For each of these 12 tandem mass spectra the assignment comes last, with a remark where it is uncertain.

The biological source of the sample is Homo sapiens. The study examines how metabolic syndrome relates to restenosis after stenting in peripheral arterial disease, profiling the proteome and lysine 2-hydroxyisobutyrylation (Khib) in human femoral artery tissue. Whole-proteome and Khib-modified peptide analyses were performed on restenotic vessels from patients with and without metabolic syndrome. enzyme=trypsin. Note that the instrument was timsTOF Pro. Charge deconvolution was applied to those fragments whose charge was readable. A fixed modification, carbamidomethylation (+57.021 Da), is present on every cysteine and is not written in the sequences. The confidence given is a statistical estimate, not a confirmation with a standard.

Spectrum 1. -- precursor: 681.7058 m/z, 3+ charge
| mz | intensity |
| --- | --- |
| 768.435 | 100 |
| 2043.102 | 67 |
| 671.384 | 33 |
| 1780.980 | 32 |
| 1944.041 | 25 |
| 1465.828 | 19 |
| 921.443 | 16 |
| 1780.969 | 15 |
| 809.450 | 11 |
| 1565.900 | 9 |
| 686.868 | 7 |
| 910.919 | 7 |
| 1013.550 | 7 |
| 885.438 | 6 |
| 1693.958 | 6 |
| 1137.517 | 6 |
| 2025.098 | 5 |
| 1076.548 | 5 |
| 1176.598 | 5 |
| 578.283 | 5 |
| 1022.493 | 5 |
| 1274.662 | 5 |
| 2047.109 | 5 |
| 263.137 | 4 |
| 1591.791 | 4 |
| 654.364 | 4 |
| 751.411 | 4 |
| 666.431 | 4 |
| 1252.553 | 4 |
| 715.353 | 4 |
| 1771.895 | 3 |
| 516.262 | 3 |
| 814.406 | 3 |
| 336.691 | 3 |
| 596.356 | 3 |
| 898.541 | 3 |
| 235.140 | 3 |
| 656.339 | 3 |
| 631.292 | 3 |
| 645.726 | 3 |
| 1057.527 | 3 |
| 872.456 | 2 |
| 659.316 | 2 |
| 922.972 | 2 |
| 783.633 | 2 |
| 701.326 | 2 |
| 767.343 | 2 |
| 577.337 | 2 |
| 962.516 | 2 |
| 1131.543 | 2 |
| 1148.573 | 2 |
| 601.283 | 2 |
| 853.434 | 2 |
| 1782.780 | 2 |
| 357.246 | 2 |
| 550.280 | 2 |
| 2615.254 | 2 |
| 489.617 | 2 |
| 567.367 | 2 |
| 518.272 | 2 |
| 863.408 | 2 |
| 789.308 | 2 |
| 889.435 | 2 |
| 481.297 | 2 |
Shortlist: {"VYSEVHFTLAKPPSVVNR": 0.90}
Molecular formula: C94H147N25O26
Cleavages seen: 8 of 17
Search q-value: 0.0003
Protein's organism: Homo sapiens
Identified fragments: {"235.140": "a2+", "263.137": "b2+", "578.283": "b5+", "654.364": "y6-NH3+", "671.384": "y6+", "686.868": "b12++", "715.353": "b6+", "751.411": "y7-NH3+", "768.435": "y7+", "1076.548": "b9+", "1465.828": "y13+", "1693.958": "y15+", "1780.969": "y16+", "1944.041": "y17+", "2043.102": "prec+"}

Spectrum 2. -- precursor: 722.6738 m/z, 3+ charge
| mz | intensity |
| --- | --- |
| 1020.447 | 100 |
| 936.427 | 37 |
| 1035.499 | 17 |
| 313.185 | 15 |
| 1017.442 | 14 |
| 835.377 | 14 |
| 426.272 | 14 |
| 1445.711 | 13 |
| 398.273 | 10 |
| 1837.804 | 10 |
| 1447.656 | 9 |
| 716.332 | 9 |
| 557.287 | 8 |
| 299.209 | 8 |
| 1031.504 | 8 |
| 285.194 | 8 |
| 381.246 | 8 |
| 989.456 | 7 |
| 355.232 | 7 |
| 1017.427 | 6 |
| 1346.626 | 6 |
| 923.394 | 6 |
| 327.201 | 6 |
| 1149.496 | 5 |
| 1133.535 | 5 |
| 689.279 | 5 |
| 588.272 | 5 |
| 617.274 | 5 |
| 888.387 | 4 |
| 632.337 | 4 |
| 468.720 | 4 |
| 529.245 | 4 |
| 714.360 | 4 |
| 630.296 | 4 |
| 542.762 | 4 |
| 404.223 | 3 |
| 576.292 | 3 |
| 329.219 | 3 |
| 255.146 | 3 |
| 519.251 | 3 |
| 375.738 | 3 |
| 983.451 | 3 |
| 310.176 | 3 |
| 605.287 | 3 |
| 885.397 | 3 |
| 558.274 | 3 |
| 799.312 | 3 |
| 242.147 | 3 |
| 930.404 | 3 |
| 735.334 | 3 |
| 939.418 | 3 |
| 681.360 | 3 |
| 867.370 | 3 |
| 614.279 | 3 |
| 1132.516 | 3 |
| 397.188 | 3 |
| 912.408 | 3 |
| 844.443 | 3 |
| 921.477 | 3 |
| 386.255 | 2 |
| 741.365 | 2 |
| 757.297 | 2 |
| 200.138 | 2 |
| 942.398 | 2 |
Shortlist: {"SLKEEDGEEIVTYDHLCK with an M+1 precursor": 0.90}
Molecular formula: C92H145N23O35S
Cleavages seen: 7 of 17
Identified fragments: {"329.219": "b3+", "468.720": "y7++", "529.245": "int(YDHL)", "557.287": "y4+", "716.332": "prec-H2O+++", "835.377": "y6+", "888.387": "b8+", "936.427": "y7+", "1017.442": "b9+", "1035.499": "y8+"}

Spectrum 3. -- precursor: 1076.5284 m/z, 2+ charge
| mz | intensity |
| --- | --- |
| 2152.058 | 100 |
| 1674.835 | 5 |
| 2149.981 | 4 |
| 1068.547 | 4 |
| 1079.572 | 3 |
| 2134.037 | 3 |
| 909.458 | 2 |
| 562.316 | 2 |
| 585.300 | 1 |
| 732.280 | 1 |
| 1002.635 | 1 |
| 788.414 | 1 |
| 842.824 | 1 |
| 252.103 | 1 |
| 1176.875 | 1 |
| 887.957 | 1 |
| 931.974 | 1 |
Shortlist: {"GAYSVGPLHSDLEYTVTSQK": 0.60}
Identified fragments: {"562.316": "y5+", "1068.547": "y9+", "1674.835": "y15+", "2152.058": "prec+"}

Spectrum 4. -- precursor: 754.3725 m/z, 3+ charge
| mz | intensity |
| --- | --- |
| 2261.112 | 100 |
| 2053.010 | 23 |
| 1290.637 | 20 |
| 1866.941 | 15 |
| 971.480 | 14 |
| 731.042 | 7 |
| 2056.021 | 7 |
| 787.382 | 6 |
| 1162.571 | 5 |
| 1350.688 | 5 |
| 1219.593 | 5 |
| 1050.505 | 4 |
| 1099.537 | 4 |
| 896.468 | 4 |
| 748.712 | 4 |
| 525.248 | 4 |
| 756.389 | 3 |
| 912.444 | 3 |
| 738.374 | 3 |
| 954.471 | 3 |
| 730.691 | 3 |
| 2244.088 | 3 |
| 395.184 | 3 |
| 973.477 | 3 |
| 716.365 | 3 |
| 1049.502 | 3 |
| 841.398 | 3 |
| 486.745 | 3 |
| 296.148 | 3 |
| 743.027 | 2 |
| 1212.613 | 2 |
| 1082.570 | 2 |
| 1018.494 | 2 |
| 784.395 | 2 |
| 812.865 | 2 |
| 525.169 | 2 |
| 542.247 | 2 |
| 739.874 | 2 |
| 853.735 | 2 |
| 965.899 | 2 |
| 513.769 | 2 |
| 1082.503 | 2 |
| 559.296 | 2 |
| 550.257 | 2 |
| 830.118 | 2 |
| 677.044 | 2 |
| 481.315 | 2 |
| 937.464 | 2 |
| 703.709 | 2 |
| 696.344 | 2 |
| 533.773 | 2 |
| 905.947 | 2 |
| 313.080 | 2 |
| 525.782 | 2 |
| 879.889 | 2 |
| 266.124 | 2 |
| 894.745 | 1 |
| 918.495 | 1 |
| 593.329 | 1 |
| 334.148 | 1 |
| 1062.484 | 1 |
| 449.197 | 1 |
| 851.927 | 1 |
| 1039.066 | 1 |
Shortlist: {"AHWFEIQHIQPSPLQCNR": 0.99}
Molecular formula: C101H149N31O27S
Cleavages seen: 10 of 17
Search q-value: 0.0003
Protein's organism: Homo sapiens
Identified fragments: {"395.184": "b3+", "449.197": "y3+", "525.248": "b8++", "542.247": "b4+", "730.691": "y17+++", "748.712": "prec-NH3+++", "787.382": "y6+", "851.927": "y14-NH3++", "912.444": "b7+", "971.480": "y8+", "1018.494": "y16-NH3++", "1049.502": "b8+", "1082.503": "y9-NH3+", "1099.537": "y9+", "1162.571": "b9+", "1212.613": "y10+", "1290.637": "b10+", "1866.941": "y15+", "2053.010": "y16+", "2261.112": "prec+"}

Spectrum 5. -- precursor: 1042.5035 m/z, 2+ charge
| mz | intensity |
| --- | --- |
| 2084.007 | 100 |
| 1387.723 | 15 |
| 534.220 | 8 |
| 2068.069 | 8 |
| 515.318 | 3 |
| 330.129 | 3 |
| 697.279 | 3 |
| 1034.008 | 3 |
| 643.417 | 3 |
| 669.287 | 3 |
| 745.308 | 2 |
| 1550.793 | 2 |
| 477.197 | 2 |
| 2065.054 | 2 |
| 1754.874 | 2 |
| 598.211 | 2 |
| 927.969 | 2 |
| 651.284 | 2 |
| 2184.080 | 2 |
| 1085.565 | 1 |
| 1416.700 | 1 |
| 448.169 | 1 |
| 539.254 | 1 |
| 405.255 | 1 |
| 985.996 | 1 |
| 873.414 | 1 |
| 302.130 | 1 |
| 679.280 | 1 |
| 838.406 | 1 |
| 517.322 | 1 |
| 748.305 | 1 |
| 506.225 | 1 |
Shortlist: {"DDVFGYPQQFEDKPALSK": 0.90}
Molecular formula: C95H138N22O31
Cleavages seen: 6 of 17
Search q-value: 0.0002
Protein's organism: Homo sapiens
Identified fragments: {"302.130": "a3+", "330.129": "b3+", "477.197": "b4+", "506.225": "a5+", "515.318": "y5+", "534.220": "b5+", "643.417": "y6+", "669.287": "a6+", "697.279": "b6+", "1387.723": "y12+", "1550.793": "y13+", "1754.874": "y15+", "2084.007": "prec+"}

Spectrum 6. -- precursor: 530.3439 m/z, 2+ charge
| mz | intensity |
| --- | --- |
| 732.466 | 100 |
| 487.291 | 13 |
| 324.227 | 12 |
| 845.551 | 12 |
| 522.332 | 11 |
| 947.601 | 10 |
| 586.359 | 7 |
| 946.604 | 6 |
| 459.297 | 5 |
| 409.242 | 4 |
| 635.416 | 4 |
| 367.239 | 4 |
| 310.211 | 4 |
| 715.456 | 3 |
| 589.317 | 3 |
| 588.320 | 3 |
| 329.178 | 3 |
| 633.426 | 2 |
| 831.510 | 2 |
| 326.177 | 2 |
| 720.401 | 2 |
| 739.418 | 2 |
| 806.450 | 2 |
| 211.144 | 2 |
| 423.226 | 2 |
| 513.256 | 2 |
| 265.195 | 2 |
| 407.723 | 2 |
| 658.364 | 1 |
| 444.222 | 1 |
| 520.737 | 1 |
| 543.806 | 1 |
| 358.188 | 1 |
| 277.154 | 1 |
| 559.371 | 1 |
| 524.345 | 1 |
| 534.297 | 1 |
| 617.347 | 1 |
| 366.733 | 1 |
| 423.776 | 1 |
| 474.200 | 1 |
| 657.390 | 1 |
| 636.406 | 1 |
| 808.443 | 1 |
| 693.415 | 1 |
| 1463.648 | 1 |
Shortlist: {"LTIPILYVK": 0.99}
Molecular formula: C53H90N10O12
Cleavages seen: 6 of 8
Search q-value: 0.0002
Protein's organism: Homo sapiens
Identified fragments: {"211.144": "int(IP)", "277.154": "int(LY)", "310.211": "b3-H2O+", "324.227": "int(IPI)", "366.733": "y6++", "409.242": "y3+", "487.291": "int(PILY)", "522.332": "y4+", "586.359": "int(PILYV)", "633.426": "b6-H2O+", "635.416": "y5+", "732.466": "y6+", "845.551": "y7+", "946.604": "y8+"}

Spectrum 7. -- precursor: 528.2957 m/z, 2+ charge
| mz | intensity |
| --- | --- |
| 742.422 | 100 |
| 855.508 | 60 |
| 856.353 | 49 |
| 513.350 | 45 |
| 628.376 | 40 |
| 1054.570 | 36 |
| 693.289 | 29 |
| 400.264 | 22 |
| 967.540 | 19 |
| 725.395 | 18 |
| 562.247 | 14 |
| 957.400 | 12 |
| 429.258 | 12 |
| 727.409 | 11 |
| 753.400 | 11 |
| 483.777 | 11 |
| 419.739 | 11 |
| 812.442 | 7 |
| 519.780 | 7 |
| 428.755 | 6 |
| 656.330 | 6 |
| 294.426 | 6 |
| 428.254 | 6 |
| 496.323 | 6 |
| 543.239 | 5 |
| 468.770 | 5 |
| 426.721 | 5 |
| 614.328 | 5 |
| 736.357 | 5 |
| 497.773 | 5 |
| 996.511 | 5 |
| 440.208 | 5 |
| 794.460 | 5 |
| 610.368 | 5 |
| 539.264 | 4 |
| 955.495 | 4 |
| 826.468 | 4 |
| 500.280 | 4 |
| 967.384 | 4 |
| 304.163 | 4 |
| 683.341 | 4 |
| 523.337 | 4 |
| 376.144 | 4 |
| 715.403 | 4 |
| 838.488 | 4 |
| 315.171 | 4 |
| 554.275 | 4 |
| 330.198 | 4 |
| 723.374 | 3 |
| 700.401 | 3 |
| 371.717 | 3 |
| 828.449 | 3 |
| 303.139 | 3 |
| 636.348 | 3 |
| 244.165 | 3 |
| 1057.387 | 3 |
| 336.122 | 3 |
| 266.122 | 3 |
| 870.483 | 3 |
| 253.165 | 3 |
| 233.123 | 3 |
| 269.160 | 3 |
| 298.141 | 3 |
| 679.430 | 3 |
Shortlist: {"AELNDIRPK": 0.99}
Molecular formula: C45H78N14O15
Cleavages seen: 6 of 8
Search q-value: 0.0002
Protein's organism: Homo sapiens
Identified fragments: {"244.165": "y2+", "371.717": "y6++", "400.264": "y3+", "419.739": "y7-NH3++", "428.254": "y7++", "428.755": "y7++ isotope", "483.777": "y8-H2O++", "496.323": "y4-NH3+", "513.350": "y4+", "519.780": "prec-NH3++", "543.239": "b5+", "610.368": "y5-H2O+", "628.376": "y5+", "656.330": "b6+", "725.395": "y6-NH3+", "742.422": "y6+", "812.442": "b7+", "838.488": "y7-NH3+", "855.508": "y7+", "967.540": "y8-NH3+"}

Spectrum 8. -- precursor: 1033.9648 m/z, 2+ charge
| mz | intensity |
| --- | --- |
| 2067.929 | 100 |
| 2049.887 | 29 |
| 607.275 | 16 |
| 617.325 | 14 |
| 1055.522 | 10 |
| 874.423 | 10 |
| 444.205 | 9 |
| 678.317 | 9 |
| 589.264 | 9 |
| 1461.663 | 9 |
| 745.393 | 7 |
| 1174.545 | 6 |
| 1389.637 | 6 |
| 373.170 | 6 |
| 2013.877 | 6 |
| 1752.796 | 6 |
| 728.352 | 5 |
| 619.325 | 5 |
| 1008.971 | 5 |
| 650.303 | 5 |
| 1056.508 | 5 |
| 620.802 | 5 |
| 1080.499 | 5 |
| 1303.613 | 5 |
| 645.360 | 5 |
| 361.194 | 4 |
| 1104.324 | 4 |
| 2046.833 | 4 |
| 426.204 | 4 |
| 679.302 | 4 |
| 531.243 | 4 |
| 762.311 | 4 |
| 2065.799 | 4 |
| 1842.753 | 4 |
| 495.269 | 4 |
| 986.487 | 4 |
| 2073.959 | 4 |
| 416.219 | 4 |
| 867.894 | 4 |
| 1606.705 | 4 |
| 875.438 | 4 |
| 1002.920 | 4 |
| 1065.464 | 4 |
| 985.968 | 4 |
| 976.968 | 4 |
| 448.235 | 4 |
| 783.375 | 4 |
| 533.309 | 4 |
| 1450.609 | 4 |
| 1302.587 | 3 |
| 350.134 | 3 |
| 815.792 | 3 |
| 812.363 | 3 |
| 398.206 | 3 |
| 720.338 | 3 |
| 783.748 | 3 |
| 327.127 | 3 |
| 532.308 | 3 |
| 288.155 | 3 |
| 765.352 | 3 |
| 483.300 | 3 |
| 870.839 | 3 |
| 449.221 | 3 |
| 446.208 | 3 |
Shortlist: {"DSLGAYASQDANEQGQDLGK": 0.90}
Molecular formula: C84H131N25O36
Cleavages seen: 9 of 19
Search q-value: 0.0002
Protein's organism: Homo sapiens
Identified fragments: {"288.155": "a3+", "373.170": "b4+", "426.204": "b5-H2O+", "444.205": "b5+", "589.264": "b6-H2O+", "607.275": "b6+", "617.325": "y6+", "678.317": "b7+", "728.352": "y7-NH3+", "745.393": "y7+", "765.352": "b8+", "812.363": "y15++", "867.894": "y17-NH3++", "874.423": "y8+", "1174.545": "y11+", "1302.587": "y12+", "1389.637": "y13+", "1450.609": "b14+", "1606.705": "y15-NH3+"}

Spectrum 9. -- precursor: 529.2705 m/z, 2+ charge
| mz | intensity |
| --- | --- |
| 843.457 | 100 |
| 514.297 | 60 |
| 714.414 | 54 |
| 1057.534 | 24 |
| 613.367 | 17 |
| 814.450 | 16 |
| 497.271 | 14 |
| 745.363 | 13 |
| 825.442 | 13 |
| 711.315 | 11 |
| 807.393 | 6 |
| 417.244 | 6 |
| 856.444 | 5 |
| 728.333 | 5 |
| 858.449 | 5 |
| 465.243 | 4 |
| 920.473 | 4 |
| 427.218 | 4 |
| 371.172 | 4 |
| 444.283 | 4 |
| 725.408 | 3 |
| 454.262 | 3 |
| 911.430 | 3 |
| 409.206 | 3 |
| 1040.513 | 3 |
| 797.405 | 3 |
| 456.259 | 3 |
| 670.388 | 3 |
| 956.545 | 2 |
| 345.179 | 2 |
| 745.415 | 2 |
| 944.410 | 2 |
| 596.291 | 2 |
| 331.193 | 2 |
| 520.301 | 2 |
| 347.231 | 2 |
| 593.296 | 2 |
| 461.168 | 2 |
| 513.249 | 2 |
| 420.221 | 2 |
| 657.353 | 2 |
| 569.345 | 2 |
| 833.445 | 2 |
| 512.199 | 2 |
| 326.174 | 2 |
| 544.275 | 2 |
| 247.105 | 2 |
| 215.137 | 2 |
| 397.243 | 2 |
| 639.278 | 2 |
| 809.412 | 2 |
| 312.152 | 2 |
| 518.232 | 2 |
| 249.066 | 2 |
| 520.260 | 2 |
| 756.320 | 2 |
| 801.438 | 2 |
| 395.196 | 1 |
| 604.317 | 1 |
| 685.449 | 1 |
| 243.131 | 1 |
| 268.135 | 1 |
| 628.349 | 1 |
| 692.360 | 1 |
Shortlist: {"HLDVMDLSK": 0.90}
Molecular formula: C45H76N12O15S
Cleavages seen: 7 of 8
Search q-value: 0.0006
Protein's organism: Homo sapiens
Identified fragments: {"347.231": "y3+", "395.196": "y7-H2O++", "465.243": "b4+", "520.260": "prec-H2O++", "593.296": "y5+", "596.291": "b5+", "692.360": "y6+", "711.315": "b6+", "807.393": "y7+", "911.430": "b8+", "920.473": "y8+", "1057.534": "prec+"}

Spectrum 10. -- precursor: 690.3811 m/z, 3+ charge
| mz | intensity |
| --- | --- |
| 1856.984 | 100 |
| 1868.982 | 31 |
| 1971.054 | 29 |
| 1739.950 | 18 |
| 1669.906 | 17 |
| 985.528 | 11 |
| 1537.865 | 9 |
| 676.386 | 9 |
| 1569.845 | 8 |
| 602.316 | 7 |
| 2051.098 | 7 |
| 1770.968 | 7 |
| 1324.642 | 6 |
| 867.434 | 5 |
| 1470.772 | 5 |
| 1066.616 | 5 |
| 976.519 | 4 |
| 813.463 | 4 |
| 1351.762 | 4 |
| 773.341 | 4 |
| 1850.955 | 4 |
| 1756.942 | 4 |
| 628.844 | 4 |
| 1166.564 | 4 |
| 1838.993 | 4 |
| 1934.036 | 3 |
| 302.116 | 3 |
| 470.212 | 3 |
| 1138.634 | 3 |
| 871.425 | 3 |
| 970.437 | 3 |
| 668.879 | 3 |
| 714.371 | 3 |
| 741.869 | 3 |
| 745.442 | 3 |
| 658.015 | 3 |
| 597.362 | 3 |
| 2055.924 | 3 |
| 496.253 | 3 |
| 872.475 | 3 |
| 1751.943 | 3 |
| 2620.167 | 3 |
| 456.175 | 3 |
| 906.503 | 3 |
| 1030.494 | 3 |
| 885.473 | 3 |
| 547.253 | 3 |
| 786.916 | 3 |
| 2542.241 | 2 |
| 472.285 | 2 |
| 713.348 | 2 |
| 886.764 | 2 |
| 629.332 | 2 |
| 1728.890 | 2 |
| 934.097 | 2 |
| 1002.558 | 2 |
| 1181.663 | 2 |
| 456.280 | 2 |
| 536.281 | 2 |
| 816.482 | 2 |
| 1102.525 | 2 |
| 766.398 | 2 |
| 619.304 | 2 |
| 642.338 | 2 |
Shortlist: {"VISTMSVGIDHLALDEIKK": 0.99}
Molecular formula: C91H157N23O29S
Cleavages seen: 10 of 18
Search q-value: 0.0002
Protein's organism: Homo sapiens
Identified fragments: {"456.280": "y8-H2O++", "619.304": "b6+", "676.386": "y12++", "745.442": "y6+", "816.482": "y7+", "885.473": "y16++", "976.519": "y18-H2O++", "985.528": "y18++", "1066.616": "y9+", "1181.663": "y10+", "1351.762": "y12+", "1537.865": "y14+", "1751.943": "y16-H2O+", "1838.993": "y17-H2O+", "1856.984": "y17+"}

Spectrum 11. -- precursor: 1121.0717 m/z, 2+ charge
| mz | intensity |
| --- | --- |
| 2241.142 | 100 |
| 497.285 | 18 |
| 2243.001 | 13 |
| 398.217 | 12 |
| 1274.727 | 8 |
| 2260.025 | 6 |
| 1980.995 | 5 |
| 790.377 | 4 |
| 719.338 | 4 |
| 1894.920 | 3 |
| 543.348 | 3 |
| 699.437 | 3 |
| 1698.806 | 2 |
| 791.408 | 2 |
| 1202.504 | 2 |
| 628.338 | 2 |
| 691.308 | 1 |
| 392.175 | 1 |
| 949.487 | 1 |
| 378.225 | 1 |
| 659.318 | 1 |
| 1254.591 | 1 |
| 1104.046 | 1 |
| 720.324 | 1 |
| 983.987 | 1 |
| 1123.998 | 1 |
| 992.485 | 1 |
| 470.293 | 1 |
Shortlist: {"FLHVPDTFEGHFDGVPVISK": 0.90}
Molecular formula: C106H153N25O29
Cleavages seen: 5 of 19
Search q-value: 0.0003
Protein's organism: Homo sapiens
Identified fragments: {"398.217": "b3+", "497.285": "b4+", "543.348": "y5+", "699.437": "y7+", "1894.920": "b17+"}

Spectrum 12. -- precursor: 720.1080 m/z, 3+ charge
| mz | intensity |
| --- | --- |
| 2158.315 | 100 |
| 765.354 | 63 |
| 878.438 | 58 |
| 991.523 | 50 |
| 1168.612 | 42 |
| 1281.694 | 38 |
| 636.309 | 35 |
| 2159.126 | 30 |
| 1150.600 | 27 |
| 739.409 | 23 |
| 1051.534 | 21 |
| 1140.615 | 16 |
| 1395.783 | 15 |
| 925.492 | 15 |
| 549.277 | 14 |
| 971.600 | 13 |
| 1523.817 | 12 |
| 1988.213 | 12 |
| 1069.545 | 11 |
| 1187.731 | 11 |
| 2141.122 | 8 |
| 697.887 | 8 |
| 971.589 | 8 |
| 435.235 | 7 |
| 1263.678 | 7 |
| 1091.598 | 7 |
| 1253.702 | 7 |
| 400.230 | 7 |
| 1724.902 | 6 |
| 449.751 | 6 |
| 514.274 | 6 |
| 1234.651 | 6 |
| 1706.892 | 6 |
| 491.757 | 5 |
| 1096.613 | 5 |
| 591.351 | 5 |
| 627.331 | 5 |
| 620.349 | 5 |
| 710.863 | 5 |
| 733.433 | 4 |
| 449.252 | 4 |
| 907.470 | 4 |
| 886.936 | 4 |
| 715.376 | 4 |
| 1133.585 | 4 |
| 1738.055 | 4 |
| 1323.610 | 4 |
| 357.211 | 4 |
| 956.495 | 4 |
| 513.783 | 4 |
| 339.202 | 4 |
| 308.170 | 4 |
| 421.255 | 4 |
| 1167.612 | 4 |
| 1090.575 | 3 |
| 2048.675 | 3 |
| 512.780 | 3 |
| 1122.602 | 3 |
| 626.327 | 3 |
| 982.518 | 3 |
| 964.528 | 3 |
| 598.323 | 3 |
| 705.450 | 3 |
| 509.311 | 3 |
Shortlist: {"GLHLQALKPTKPGLLPSLFK": 0.90}
Molecular formula: C103H172N26O24
Cleavages seen: 7 of 19
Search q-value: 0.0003
Protein's organism: Homo sapiens
Identified fragments: {"308.170": "b3+", "421.255": "b4+", "591.351": "y5+", "620.349": "b6+", "733.433": "b7+", "971.589": "y9+", "1187.731": "b11+", "1738.055": "y16+", "1988.213": "y18+", "2158.315": "prec+"}